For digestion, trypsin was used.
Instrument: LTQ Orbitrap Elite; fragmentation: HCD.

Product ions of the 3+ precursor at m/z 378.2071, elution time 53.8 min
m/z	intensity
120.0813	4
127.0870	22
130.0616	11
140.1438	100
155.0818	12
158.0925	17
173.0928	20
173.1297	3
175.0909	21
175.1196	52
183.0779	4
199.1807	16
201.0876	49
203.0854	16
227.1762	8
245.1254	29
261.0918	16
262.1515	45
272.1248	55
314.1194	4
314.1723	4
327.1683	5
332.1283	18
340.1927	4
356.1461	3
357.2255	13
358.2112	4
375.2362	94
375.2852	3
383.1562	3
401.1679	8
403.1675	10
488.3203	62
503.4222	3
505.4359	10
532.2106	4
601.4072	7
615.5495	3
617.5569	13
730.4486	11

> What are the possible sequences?
AEAMEILLSR (prob. 99%)

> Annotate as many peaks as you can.
y1 at 175.12, y2 at 262.15, y3 at 375.24, y4 at 488.32, y5 at 601.41, y6 at 730.45, b2 at 201.09, b3 at 272.12, b4 at 403.17, b5 at 532.21, y1-NH3 at 158.09, y2-NH3 at 245.13, y3-H2O at 357.23, y3-NH3 at 358.21, b2-H2O at 183.08, a2 at 173.09, int. AM-CO at 175.09, int. IL-CO at 199.18, int. AM at 203.09, int. IL at 227.18, int. ME at 261.09, int. EAM-H2O at 314.12, int. EAM at 332.13

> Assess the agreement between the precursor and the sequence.
Error in ppm: +3.2 (calculated m/z 378.2059).

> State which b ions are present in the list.
b2, b3, b4 and b5.